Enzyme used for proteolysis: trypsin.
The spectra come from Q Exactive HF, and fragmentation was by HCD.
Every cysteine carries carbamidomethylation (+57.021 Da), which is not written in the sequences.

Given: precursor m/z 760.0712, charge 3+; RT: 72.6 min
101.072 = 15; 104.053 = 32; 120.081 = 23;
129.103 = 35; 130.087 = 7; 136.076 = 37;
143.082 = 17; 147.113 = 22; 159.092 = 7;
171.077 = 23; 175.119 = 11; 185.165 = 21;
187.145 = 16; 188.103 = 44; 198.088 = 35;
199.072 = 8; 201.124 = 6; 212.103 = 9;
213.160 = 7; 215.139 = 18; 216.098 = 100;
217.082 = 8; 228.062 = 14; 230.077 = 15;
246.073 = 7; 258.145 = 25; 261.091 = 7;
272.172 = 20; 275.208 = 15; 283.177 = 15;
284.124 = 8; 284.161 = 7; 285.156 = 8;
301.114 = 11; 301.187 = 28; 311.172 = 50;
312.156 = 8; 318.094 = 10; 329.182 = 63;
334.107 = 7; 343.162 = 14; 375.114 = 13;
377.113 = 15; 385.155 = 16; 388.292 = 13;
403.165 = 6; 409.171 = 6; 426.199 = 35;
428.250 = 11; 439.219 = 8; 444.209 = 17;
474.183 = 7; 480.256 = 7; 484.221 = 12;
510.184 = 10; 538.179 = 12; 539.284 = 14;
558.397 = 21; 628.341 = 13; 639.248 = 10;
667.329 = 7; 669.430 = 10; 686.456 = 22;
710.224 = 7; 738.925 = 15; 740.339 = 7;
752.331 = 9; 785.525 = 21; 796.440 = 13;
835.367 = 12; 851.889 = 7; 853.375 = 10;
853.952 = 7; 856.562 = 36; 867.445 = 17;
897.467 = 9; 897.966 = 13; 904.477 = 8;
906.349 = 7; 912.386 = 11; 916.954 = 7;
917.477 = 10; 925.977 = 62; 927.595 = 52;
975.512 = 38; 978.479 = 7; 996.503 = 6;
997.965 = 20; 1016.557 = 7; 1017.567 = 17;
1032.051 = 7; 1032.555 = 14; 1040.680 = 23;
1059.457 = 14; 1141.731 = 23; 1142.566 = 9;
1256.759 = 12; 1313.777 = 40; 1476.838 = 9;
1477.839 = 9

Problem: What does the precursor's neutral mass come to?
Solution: M = (m/z − 1.00728) × 3 = 2277.192 Da.

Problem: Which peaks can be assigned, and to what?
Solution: 147.113 y1 +K, 275.208 y2 +K, 388.292 y3 +L, 558.397 y5 +GL, 686.456 y6 +Q, 785.525 y7 +V, 856.562 y8 +A, 927.595 y9 +A, 1040.680 y10 +L, 1141.731 y11 +T, 1256.759 y12 +D, 1313.777 y13 +G, 1476.838 y14 +Y, 738.925 y14++, 796.440 y15++ +D, 853.952 y16++ +D, 897.467 y17++ +S, 925.977 y18++ +G, 975.512 y19++ +V, 1032.051 y20++ +L, 216.098 b2 +NT, 329.182 b3 +L, 428.250 b4 +V, 129.103 y1-H2O, 130.087 y1-NH3, 669.430 y6-NH3, 198.088 b2-H2O, 199.072 b2-NH3, 311.172 b3-H2O, 312.156 b3-NH3, 188.103 a2, 301.187 a3, 143.082 AA internal, 185.165 LV-CO internal, 187.145 TL-CO internal, 213.160 LV internal, 215.139 TL internal, 217.082 DT internal, 285.156 VQG internal, 318.094 SDD internal, 375.114 GSDD internal, 101.072 immonium Q, 136.076 immonium Y, 897.966 y17++ 13C, 1032.555 y20++ 13C, 1477.839 y14 13C

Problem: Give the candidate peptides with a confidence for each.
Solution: NTLVGSDDYGDTLAAVQGLLKK
P(correct): 99%

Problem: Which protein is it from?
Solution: Spectrin alpha chain, non-erythrocytic 1-like (LOC116308157, A0A6P8J9G7, Actinia tenebrosa), residues 1836 to 1857.

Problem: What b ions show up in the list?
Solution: b2, b3 and b4.